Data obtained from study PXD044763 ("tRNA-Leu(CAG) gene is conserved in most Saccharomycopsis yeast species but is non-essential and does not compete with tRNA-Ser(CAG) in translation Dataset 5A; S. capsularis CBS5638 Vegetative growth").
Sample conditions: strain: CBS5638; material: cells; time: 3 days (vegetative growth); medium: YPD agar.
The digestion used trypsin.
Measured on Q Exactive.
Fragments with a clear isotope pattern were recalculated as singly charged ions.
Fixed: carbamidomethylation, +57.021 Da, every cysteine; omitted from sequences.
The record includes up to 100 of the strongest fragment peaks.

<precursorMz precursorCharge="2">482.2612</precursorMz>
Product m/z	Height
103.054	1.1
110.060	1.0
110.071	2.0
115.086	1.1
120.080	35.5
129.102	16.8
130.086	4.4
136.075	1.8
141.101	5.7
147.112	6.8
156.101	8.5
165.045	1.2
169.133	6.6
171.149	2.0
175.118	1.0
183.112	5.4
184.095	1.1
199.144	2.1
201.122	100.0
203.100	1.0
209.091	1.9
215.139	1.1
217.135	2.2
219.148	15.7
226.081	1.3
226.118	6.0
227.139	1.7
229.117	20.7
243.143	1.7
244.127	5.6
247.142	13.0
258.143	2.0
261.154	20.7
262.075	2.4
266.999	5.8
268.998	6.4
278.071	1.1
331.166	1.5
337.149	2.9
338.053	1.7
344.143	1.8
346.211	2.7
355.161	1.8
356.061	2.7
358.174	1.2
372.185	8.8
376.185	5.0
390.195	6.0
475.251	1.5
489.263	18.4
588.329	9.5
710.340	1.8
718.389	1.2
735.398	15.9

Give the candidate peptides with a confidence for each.
DIFVVENK
Certainty: 0.99

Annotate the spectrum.
201.122 -> a2, 120.080 -> imm. F, 229.117 -> b2, 261.154 -> y2, 489.263 -> y4, 129.102 -> y1-H2O, 735.398 -> y6, 219.148 -> int. FV-CO, 247.142 -> int. FV, 588.329 -> y5, 372.185 -> y3-H2O, 147.112 -> y1, 390.195 -> y3, 244.127 -> y2-NH3, 376.185 -> b3, 130.086 -> y1-NH3, 346.211 -> int. FVV, 199.144 -> int. VV, 171.149 -> int. VV-CO, 243.143 -> y2-H2O, 475.251 -> b4, 358.174 -> b3-H2O